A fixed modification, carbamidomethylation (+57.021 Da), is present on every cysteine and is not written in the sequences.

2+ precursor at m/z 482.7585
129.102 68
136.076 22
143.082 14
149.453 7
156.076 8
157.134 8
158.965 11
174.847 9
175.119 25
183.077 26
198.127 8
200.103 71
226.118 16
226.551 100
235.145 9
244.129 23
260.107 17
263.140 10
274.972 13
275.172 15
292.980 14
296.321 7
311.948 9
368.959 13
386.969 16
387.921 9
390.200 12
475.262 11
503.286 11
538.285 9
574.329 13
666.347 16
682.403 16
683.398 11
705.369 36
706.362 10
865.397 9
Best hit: AQVYLDKQ
Confidence: 99%
Molecular formula: C43H69N11O14
Calculated monoisotopic mass: 963.5025 Da
Precursor mass error: -0.1 ppm
Explained intensity: 25%
Bond coverage: 5 of 7
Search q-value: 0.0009
From protein: Mitochondrial import receptor subunit TOM20 (FOMPIDRAFT_1022232, S8EH97)
Residues whose order the peaks leave open: A1-Q2, K7-Q8
Matched peaks:
m/z 275.172: y2
m/z 390.200: y3
m/z 503.286: y4
m/z 666.347: y5
m/z 200.103: b2
m/z 183.077: b2-NH3
m/z 136.076: Y immonium

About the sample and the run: In terms of species, the sample is from Fomitopsis pinicola. Cleaved with trypsin. Instrument for these spectra: Orbitrap Exploris 480.